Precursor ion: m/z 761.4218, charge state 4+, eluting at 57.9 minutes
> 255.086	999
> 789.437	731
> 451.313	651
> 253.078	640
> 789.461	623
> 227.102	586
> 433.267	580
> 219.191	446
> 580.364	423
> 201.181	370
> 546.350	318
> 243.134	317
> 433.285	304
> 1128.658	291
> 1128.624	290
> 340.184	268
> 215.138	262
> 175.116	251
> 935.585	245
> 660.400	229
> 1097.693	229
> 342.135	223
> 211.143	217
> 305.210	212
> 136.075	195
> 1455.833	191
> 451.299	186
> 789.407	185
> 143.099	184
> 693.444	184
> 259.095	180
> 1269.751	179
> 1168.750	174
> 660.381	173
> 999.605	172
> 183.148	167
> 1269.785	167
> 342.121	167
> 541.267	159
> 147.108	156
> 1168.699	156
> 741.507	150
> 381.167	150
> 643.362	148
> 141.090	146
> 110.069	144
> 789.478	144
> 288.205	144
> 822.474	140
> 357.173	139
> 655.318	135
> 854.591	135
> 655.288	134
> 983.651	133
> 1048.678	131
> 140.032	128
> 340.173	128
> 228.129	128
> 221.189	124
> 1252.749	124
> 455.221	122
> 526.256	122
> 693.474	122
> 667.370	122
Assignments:
b4+	789.437
y1+	451.313
b1+	433.267
y2+	580.364
b2+	546.350
b7+	1128.624
internal EPL	340.184
y5+	935.585
b3+	660.400
tag ion	305.210
y3+	693.444
b3-NH3+	643.362
y4+	822.474
internal LNE	357.173
Likeliest peptide: (+304.21)-QLNEPLEVIDPEIAEIIELEK(+304.21)
Confidence: 99%
Mods: an iTRAQ 8-plex tag on the N-terminus and an iTRAQ 8-plex tag on K21
Calculated mass: 3041.6998 Da
Mass error: -13.7 ppm
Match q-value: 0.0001
Residues the ladder does not order: P5-E7, V8-I16

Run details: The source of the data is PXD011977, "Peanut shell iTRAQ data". Species sampled: Arachis hypogaea. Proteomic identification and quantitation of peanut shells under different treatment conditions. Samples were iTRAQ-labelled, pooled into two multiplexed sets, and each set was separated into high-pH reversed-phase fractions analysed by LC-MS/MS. The sample: run type: fraction series; material: shell; extract: high-pH reversed-phase peptide fraction; itraq channels: mixed treatment conditions. Digest: trypsin. Run on TripleTOF 5600.